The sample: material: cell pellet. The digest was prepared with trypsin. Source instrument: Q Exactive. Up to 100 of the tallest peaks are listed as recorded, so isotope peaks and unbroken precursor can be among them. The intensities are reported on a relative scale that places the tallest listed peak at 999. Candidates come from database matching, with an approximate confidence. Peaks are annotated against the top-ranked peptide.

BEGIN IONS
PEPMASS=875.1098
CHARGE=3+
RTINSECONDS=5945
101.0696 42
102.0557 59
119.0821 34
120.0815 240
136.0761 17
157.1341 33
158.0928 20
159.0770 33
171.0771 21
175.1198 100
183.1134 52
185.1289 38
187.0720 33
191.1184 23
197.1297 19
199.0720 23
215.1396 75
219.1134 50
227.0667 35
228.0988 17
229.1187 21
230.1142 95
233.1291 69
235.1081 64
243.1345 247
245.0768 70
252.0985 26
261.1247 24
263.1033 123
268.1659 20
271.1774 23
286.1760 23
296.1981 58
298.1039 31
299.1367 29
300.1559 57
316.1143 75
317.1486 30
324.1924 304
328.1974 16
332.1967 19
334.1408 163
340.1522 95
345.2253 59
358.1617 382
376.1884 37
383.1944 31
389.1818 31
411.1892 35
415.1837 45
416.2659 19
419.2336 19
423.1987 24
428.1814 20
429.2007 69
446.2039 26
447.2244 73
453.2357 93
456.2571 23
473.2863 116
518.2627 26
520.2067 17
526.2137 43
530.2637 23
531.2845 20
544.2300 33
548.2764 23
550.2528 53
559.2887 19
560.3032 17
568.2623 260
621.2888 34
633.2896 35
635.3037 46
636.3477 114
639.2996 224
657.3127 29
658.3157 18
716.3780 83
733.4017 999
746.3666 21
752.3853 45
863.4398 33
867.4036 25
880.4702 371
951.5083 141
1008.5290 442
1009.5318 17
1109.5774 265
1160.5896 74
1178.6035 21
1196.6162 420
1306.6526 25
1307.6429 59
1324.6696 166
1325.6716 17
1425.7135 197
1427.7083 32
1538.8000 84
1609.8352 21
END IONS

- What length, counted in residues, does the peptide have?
  Peptide length = 25 residues.

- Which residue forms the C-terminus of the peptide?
  Arginine, written R.

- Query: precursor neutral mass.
  Applying (m/z − 1.00728) × 3 yields 2622.308 Da.

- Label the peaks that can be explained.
  175.1198 -> y1 +R | 345.2253 -> y3 +GI | 416.2659 -> y4 +A | 473.2863 -> y5 +G | 636.3477 -> y6 +Y | 733.4017 -> y7 +P | 880.4702 -> y8 +F | 951.5083 -> y9 +A | 1008.5290 -> y10 +G | 1109.5774 -> y11 +T | 1196.6162 -> y12 +S | 1324.6696 -> y13 +Q | 1425.7135 -> y14 +T | 1538.8000 -> y15 +L | 1609.8352 -> y16 +A | 324.1924 -> b3 +(-17.03)-QVL | 453.2357 -> b4 +E | 568.2623 -> b5 +D | 639.2996 -> b6 +A | 752.3853 -> b7 +L | 867.4036 -> b8 +D | 1427.7083 -> b13 | 158.0928 -> y1-NH3 | 271.1774 -> y2-NH3 | 328.1974 -> y3-NH3 | 456.2571 -> y5-NH3 | 716.3780 -> y7-NH3 | 863.4398 -> y8-NH3 | 1178.6035 -> y12-H2O | 1306.6526 -> y13-H2O | 1307.6429 -> y13-NH3 | 550.2528 -> b5-H2O | 621.2888 -> b6-H2O | 183.1134 -> a2 | 296.1981 -> a3 | 157.1341 -> int(AL-CO) | 159.0770 -> int(TG) | 185.1289 -> int(AL) | 187.0720 -> int(DA) | 191.1184 -> int(FA-CO) | 197.1297 -> int(LT-H2O) | 215.1396 -> int(LT) | 219.1134 -> int(FA) | 227.0667 -> int(ED-H2O) | 229.1187 -> int(LD) | 230.1142 -> int(TQ) | 233.1291 -> int(PY-CO) | 235.1081 -> int(DF-CO) | 243.1345 -> int(LE) | 245.0768 -> int(ED) | 261.1247 -> int(PY) | 263.1033 -> int(DF) | 268.1659 -> int(ALT-H2O) | 286.1760 -> int(ALT) | 298.1039 -> int(EDA-H2O) | 299.1367 -> int(TQS-H2O) | 300.1559 -> int(DAL) | 316.1143 -> int(EDA) | 317.1486 -> int(TQS) | 332.1967 -> int(FAL) | 334.1408 -> int(DFA) | 340.1522 -> int(LED-H2O) | 358.1617 -> int(LED) | 376.1884 -> int(LDF) | 389.1818 -> int(PYGA) | 415.1837 -> int(DALD) | 429.2007 -> int(LEDA) | 446.2039 -> int(PYGAG) | 447.2244 -> int(ALDF) | 559.2887 -> int(PYGAGI) | 101.0696 -> Imm-Q | 102.0557 -> Imm-E | 120.0815 -> Imm-F | 136.0761 -> Imm-Y | 1009.5318 -> y10 iso1 | 1325.6716 -> y13 iso1

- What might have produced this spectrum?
  (-17.03)-QVLEDALDFALTQSTGAFPYGAGIR
Confidence: 99%

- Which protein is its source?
  NAD nucleotidase (nadN, A0AAE6ISJ6, Treponema phagedenis), residues 472 to 496.

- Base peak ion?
  The ion at m/z 733.4017 is y7, corresponding to the last 7 residues (PYGAGIR), charge 1+.